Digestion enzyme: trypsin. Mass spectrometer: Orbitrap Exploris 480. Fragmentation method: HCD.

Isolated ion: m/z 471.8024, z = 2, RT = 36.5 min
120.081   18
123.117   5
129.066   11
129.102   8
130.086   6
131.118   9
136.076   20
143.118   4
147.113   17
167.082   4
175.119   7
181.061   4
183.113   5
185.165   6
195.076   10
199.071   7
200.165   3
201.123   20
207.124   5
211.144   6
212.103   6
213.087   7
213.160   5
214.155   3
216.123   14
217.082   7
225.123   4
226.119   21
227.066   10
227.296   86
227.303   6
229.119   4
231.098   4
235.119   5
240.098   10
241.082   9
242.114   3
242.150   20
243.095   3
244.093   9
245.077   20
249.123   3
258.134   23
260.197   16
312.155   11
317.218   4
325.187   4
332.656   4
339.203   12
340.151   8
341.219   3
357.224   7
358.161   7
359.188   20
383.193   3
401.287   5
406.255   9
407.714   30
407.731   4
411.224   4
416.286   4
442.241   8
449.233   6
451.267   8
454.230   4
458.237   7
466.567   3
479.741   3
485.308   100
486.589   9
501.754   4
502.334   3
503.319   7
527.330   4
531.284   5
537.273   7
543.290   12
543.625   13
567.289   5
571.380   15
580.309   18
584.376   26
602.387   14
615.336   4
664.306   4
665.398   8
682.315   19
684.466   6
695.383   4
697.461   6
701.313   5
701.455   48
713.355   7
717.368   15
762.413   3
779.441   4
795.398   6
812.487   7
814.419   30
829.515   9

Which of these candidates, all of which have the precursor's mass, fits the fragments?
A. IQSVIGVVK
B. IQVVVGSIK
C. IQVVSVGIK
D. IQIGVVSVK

Option C.

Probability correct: 99%
Fragment assignments: y1 (147.113); y2 (260.197); y3 (317.218); y4 (416.286); y5 (503.319); y6 (602.387); y7 (701.455); y8 (829.515); b2 (242.150); b3 (341.219); y1-18 (129.102); y1-17 (130.086); y5-18 (485.308); y6-18 (584.376); y8-17 (812.487); y8-18^2 (406.255); b2-17 (225.123); b7-18 (665.398); a2 (214.155)